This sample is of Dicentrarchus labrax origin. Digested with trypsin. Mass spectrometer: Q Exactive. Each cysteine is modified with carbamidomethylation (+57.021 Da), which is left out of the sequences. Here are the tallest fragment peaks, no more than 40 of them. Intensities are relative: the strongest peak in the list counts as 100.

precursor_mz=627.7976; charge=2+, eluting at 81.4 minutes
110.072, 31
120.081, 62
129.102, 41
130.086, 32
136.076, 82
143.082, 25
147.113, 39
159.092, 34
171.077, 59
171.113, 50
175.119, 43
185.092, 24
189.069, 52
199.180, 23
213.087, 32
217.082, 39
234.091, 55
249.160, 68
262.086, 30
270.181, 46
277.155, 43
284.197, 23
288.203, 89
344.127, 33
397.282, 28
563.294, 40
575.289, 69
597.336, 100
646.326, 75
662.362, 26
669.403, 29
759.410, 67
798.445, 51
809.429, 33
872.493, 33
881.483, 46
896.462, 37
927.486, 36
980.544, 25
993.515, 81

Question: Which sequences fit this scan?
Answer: CTPSFVSFGPR (0.99)

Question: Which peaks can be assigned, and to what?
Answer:
  993.52 y9
  120.08 immonium F
  234.09 a2
  175.12 y1
  563.29 y5
  896.46 y8
  809.43 y7
  262.09 b2
  662.36 y6